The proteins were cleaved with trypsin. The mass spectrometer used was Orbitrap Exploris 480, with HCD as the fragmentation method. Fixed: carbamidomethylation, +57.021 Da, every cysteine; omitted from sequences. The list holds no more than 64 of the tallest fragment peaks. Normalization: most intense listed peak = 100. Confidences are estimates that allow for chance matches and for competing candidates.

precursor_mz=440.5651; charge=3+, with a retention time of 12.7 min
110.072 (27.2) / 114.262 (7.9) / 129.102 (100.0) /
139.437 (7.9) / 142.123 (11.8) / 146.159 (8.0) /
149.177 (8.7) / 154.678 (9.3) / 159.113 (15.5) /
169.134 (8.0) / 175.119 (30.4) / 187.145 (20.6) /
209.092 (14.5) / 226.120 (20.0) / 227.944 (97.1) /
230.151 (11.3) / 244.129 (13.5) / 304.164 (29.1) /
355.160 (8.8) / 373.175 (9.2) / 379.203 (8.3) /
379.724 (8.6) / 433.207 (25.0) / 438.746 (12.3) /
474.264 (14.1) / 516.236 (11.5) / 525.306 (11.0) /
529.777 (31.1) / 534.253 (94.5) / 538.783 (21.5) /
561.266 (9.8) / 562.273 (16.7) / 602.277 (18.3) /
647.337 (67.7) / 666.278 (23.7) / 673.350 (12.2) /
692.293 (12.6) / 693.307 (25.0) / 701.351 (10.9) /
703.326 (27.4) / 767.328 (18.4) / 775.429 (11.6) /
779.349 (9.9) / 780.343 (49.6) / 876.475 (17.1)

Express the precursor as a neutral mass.
Applying (m/z − 1.00728) × 3 yields 1318.673 Da.

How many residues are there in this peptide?
Its length is 11 residues.

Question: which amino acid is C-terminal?
Arginine, written R.

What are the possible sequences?
DKEATKLTEER
P(correct): 0.99

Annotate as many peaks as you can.
y1 = 175.119 | y2 = 304.164 | y3 = 433.207 | y4 = 534.253 | y5 = 647.337 | y6 = 775.429 | y7 = 876.475 | y7^2 = 438.746 | y8^2 = 474.264 | y9^2 = 538.783 | b2 = 244.129 | b3 = 373.175 | b6 = 673.350 | y4-H2O = 516.236 | y9-H2O^2 = 529.777 | b2-H2O = 226.120 | b3-H2O = 355.160 | internal-TK = 230.151

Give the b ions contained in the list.
b2, b3 and b6.

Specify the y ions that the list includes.
y1, y2, y3, y4, y5, y6, y7, y8 and y9.

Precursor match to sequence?
Expected m/z 440.5649; deviation +0.5 ppm.